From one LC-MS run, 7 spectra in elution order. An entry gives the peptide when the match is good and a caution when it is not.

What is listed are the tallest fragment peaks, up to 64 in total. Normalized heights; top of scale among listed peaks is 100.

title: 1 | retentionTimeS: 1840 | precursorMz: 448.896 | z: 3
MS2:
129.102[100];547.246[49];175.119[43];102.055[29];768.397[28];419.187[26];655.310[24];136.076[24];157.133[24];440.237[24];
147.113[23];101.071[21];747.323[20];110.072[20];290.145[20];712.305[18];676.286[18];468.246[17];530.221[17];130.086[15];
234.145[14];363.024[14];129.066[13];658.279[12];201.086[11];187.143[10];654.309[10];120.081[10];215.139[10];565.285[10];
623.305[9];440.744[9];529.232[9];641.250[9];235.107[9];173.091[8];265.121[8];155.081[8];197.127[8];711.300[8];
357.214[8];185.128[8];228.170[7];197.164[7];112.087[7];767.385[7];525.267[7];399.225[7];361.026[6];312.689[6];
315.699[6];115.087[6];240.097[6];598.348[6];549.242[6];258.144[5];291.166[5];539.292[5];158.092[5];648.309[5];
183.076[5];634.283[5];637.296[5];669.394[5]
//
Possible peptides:
* VKELQAEQEDR, firm, 99%
Matched peaks:
| m/z | ion |
|---|---|
| 175.119 | y1 +R |
| 290.145 | y2 +D |
| 419.187 | y3 +E |
| 547.246 | y4 +Q |
| 676.286 | y5 +E |
| 747.323 | y6 +A |
| 623.305 | y10++ |
| 228.170 | b2 +VK |
| 357.214 | b3 +E |
| 598.348 | b5 +LQ |
| 669.394 | b6 +A |
| 158.092 | y1-NH3 |
| 529.232 | y4-H2O |
| 530.221 | y4-NH3 |
| 265.121 | y4-H2O++ |
| 658.279 | y5-H2O |
| 291.166 | b5-NH3++ |
| 101.071 | Imm-Q |
| 102.055 | Imm-E |
| 112.087 | Imm-R-NH3 |

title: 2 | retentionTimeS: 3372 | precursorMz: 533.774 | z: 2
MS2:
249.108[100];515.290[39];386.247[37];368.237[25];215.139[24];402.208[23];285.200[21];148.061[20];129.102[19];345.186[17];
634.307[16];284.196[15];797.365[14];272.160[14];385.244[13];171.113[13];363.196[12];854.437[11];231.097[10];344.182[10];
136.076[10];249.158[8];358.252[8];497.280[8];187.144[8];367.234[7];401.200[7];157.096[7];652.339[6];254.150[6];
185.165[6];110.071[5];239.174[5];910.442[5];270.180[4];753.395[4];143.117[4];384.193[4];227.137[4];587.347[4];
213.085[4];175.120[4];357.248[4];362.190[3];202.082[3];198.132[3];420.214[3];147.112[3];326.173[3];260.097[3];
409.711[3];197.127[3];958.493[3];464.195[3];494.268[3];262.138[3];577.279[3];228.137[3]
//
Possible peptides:
* GVLYGESVDK, good, 90%
Matched peaks:
| m/z | ion |
|---|---|
| 147.112 | y1 +K |
| 262.138 | y2 +D |
| 577.279 | y5 +ESV |
| 634.307 | y6 +G |
| 797.365 | y7 +Y |
| 910.442 | y8 +L |
| 157.096 | b2 +GV |
| 270.180 | b3 +L |
| 344.182 | y3-NH3 |
| 129.102 | a2 |
| 136.076 | Imm-Y |

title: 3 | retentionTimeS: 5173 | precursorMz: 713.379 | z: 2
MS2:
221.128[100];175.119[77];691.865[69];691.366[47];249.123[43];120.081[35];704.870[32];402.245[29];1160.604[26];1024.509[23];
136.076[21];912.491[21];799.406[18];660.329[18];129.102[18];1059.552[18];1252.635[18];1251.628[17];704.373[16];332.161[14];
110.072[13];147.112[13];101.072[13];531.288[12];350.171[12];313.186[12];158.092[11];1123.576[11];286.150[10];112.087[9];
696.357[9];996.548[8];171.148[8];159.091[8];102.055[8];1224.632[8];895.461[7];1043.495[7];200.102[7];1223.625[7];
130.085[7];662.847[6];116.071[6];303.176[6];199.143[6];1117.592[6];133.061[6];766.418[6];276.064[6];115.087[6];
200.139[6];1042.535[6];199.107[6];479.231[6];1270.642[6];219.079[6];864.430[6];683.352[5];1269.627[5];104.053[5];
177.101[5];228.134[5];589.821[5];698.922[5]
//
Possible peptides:
* TFTFLREEVQR, firm, 99%
Matched peaks:
| m/z | ion |
|---|---|
| 175.119 | y1 +R |
| 303.176 | y2 +Q |
| 402.245 | y3 +V |
| 531.288 | y4 +E |
| 660.329 | y5 +E |
| 662.847 | y10++ |
| 249.123 | b2 +TF |
| 350.171 | b3 +T |
| 766.418 | b6 +FLR |
| 895.461 | b7 +E |
| 1024.509 | b8 +E |
| 1123.576 | b9 +V |
| 1251.628 | b10 +Q |
| 158.092 | y1-NH3 |
| 286.150 | y2-NH3 |
| 799.406 | y6-NH3 |
| 912.491 | y7-NH3 |
| 1059.552 | y8-NH3 |
| 1160.604 | y9-NH3 |
| 332.161 | b3-H2O |
| 479.231 | b4-H2O |
| 221.128 | a2 |
| 704.373 | precursor-H2O++ |
| 704.870 | precursor-NH3++ |
| 200.139 | int(VQ-CO) |
| 228.134 | int(VQ) |
| 101.072 | Imm-Q |
| 102.055 | Imm-E |
| 112.087 | Imm-R-NH3 |
| 120.081 | Imm-F |
| 1252.635 | b10 13C |

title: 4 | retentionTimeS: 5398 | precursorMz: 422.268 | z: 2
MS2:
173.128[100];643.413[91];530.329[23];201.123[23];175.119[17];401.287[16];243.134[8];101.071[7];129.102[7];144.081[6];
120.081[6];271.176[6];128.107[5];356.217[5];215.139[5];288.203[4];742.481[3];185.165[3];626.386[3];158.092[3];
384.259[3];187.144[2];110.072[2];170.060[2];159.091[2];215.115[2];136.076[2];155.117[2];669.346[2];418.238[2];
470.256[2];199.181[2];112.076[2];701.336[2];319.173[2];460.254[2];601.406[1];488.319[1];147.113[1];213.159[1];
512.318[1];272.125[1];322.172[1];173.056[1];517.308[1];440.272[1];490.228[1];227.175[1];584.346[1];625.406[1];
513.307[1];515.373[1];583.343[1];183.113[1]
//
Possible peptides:
* TVLEILR, firm, 99%
Matched peaks:
| m/z | ion |
|---|---|
| 175.119 | y1 +R |
| 288.203 | y2 +L |
| 401.287 | y3 +I |
| 530.329 | y4 +E |
| 643.413 | y5 +L |
| 742.481 | y6 +V |
| 201.123 | b2 +TV |
| 158.092 | y1-NH3 |
| 271.176 | y2-NH3 |
| 384.259 | y3-NH3 |
| 512.318 | y4-H2O |
| 513.307 | y4-NH3 |
| 625.406 | y5-H2O |
| 626.386 | y5-NH3 |
| 183.113 | b2-H2O |
| 173.128 | a2 |
| 185.165 | int(VL-CO) |
| 199.181 | int(IL-CO) |
| 213.159 | int(VL) |
| 215.139 | int(LE-CO) |
| 227.175 | int(IL) |
| 243.134 | int(LE) |
| 356.217 | int(LEI) |

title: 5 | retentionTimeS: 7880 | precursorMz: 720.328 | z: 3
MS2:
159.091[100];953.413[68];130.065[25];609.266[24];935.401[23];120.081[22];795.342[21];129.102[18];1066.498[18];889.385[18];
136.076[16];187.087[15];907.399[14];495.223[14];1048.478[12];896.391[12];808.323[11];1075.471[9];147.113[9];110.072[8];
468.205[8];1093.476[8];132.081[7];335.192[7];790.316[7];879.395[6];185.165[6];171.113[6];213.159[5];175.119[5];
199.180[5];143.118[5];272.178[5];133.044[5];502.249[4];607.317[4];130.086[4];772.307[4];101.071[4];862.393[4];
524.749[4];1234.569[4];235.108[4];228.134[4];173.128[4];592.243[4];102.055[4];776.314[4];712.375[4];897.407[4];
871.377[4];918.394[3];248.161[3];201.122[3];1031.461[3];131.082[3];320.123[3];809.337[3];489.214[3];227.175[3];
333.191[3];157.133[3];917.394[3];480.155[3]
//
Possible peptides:
* LGTGC(+57.02)FGDVWLGTWNC(+57.02)STK, firm, 99%
Matched peaks:
| m/z | ion |
|---|---|
| 147.113 | y1 +K |
| 248.161 | y2 +T |
| 335.192 | y3 +S |
| 495.223 | y4 +C(+57.02) |
| 609.266 | y5 +N |
| 795.342 | y6 +W |
| 896.391 | y7 +T |
| 953.413 | y8 +G |
| 1066.498 | y9 +L |
| 171.113 | b2 +LG |
| 489.214 | b5 +TGC(+57.02) |
| 808.323 | b8 +FGD |
| 907.399 | b9 +V |
| 1093.476 | b10 +W |
| 129.102 | y1-H2O |
| 130.086 | y1-NH3 |
| 592.243 | y5-NH3 |
| 935.401 | y8-H2O |
| 468.205 | y8-H2O++ |
| 1048.478 | y9-H2O |
| 524.749 | y9-H2O++ |
| 1234.569 | y10-H2O |
| 790.316 | b8-H2O |
| 889.385 | b9-H2O |
| 1075.471 | b10-H2O |
| 143.118 | a2 |
| 320.123 | int(FGD) |
| 480.155 | int(C(+57.02)FGD) |
| 120.081 | Imm-F |
| 133.044 | Imm-C(cam) |
| 159.091 | Imm-W |

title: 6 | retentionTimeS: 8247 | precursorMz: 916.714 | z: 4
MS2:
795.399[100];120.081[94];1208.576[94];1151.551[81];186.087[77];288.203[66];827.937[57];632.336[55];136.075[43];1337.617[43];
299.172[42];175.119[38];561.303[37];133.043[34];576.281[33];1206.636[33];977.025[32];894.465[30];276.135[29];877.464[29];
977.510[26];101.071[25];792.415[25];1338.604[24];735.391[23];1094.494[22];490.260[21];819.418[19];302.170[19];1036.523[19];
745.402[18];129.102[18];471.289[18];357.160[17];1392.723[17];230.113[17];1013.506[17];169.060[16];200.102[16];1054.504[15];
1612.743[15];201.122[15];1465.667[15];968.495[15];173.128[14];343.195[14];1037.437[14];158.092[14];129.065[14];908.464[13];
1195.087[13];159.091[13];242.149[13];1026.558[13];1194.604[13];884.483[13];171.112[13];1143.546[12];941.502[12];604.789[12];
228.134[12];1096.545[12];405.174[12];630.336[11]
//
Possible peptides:
* GQIQSQSQRPVFLNAVQAVFQEGPC(+57.02)VYAASDLR, firm, 99%
Matched peaks:
| m/z | ion |
|---|---|
| 175.119 | y1 +R |
| 288.203 | y2 +L |
| 490.260 | y4 +SD |
| 561.303 | y5 +A |
| 632.336 | y6 +A |
| 795.399 | y7 +Y |
| 894.465 | y8 +V |
| 1054.504 | y9 +C(+57.02) |
| 1151.551 | y10 +P |
| 576.281 | y10++ |
| 1208.576 | y11 +G |
| 604.789 | y11++ |
| 1337.617 | y12 +E |
| 1465.667 | y13 +Q |
| 1612.743 | y14 +F |
| 186.087 | b2 +GQ |
| 299.172 | b3 +I |
| 1013.506 | b9 |
| 735.391 | b13++ |
| 792.415 | b14++ +N |
| 827.937 | b15++ +A |
| 877.464 | b16++ +V |
| 941.502 | b17++ +Q |
| 977.025 | b18++ +A |
| 1026.558 | b19++ +V |
| 169.060 | b2-NH3 |
| 819.418 | b15-NH3++ |
| 968.495 | b18-NH3++ |
| 158.092 | a2 |
| 171.112 | int(AV) |
| 200.102 | int(QA) |
| 228.134 | int(LN) |
| 230.113 | int(AAS) |
| 242.149 | int(QI) |
| 276.135 | int(FQ) |
| 357.160 | int(PC(+57.02)V) |
| 405.174 | int(FQE) |
| 101.071 | Imm-Q |
| 120.081 | Imm-F |
| 133.043 | Imm-C(cam) |
| 136.075 | Imm-Y |

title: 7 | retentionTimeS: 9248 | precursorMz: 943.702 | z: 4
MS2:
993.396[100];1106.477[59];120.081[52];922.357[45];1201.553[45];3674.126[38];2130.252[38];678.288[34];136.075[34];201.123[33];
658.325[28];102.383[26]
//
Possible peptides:
* WIHC(+57.02)FEGVTAIIFC(+57.02)VALSAYDLVLAEDEEMNR, tentative, 60%
Matched peaks:
| m/z | ion |
|---|---|
| 678.288 | y5 |
| 922.357 | y7 +ED |
| 993.396 | y8 +A |
| 1106.477 | y9 +L |
| 1201.553 | b10 |
| 201.123 | int(VT) |
| 120.081 | Imm-F |
| 136.075 | Imm-Y |

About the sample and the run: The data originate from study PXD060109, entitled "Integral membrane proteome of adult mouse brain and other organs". The sample derives from Mus musculus. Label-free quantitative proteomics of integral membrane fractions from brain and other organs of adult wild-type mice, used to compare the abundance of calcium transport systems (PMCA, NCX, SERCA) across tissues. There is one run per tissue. Recorded for this sample: genotype: wild type; material: spleen; extract: integral membrane fraction (carbonate-extracted); time: adult. Enzyme: trypsin.